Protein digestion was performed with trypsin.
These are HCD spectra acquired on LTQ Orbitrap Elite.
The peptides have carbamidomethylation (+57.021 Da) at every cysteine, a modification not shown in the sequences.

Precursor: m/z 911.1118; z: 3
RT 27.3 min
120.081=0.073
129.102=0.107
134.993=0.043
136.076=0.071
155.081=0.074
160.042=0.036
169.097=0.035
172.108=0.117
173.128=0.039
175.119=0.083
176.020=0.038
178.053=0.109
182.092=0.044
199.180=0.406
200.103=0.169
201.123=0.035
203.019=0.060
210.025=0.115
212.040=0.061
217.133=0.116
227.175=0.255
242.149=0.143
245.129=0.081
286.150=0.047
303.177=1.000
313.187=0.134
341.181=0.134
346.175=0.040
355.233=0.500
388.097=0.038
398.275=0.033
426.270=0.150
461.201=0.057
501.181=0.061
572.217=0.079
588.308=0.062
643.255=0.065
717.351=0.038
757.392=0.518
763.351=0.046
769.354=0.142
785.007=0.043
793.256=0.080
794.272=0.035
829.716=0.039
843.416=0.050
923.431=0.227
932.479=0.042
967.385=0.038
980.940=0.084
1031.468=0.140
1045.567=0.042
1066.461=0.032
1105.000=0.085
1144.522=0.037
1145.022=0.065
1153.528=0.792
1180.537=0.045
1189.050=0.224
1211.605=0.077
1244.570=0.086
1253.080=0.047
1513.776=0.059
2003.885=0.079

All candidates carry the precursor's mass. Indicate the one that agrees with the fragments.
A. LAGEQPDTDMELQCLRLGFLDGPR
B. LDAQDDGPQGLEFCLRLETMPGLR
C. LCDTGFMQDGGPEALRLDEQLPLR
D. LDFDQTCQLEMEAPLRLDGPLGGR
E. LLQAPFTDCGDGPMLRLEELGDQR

Answer: E
How many b and y ions does each candidate match? 2 for A, 1 for B, 1 for C, 1 for D and 17 for E.

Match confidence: near certain
Annotation: 303.177 y2 | 1153.528 y20^2 | 757.392 y13^2 | 355.233 b3 | 199.180 a2 | 227.175 b2 | 923.431 y16^2 | 1189.050 y21^2 | 200.103 int QA | 426.270 b4 | 242.149 int LQ | 1031.468 y18^2 | 313.187 int LQA | 172.108 int QA-CO | 217.133 int PF-CO | 1244.570 y22-NH3^2 | 1105.000 y19^2 | 980.940 y17^2 | 175.119 y1 | 245.129 int PF | 155.081 int GP | 120.081 immonium F | 1145.022 y20-NH3^2 | 588.308 y5 | 1513.776 y13 | 461.201 int PFTD | 843.416 y15^2 | 286.150 y2-NH3 | 1253.080 y22^2 | 1180.537 y21-NH3^2 | 346.175 int PFT | 717.351 y6 | 1144.522 y20-H2O^2 | 169.097 int AP | 398.275 a4